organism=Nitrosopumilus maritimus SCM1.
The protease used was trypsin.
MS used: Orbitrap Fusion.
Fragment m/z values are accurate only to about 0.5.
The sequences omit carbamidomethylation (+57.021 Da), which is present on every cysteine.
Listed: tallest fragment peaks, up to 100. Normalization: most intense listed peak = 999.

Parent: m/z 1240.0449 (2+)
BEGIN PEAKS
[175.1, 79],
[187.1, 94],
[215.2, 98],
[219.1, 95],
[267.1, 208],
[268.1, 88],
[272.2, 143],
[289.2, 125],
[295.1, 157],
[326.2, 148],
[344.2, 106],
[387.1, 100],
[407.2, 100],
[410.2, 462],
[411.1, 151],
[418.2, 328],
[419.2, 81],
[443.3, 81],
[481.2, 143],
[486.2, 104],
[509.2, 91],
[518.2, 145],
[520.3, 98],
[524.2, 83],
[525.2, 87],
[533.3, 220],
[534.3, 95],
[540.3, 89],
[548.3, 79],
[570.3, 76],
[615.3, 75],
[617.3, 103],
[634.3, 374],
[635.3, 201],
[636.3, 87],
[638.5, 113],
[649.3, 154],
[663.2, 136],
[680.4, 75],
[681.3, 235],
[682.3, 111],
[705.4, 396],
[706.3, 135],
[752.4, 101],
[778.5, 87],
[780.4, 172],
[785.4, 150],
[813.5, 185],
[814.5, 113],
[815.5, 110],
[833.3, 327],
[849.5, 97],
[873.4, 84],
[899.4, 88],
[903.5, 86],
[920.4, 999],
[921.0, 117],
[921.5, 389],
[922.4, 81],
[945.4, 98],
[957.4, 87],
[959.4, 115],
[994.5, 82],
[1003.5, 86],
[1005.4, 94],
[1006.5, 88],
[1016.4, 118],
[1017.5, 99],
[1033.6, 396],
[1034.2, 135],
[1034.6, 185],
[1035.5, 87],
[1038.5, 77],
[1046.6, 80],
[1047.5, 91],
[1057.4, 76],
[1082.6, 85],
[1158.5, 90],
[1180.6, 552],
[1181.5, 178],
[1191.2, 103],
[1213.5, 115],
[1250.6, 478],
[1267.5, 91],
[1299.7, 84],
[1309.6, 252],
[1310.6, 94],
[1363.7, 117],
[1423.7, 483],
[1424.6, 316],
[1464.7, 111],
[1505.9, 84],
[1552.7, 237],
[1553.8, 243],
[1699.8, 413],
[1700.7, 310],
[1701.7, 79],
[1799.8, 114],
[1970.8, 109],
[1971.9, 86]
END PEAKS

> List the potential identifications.
YMDVGDVFENEFLSQATDENR (prob. 99%)

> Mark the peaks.
y1 (175.1); y2 (289.2); y3 (418.2); y4 (533.3); y5 (634.3); y6 (705.4); y7 (833.3); y8 (920.4); y9 (1033.6); y10 (1180.6); y11 (1309.6); y12 (1423.7); y13 (1552.7); y14 (1699.8); y16++ (957.4); y17 (1970.8); y20++ (1158.5); b2 (295.1); b3 (410.2); b4 (509.2); b6 (681.3); b7 (780.4); b11 (1299.7); y2-NH3 (272.2); y5-NH3 (617.3); b5-H2O (548.3); b6-H2O (663.2); b9-H2O (1038.5); a2 (267.1); a4 (481.2); a7 (752.4); a8 (899.4); b3 13C (411.1); y3 13C (419.2); y4 13C (534.3); y5 13C (635.3); b6 13C (682.3); y6 13C (706.3); y10 13C (1181.5); y11 13C (1310.6); y12 13C (1424.6); y13 13C (1553.8); y14 13C (1700.7); y17 13C (1971.9)

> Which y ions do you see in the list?
y1, y2, y3, y4, y5, y6, y7, y8, y9, y10, y11, y12, y13, y14, y16, y17 and y20.

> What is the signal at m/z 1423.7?
The ion observed at m/z 1423.7 is y12. It represents the last 12 residues (NEFLSQATDENR), charge 1+.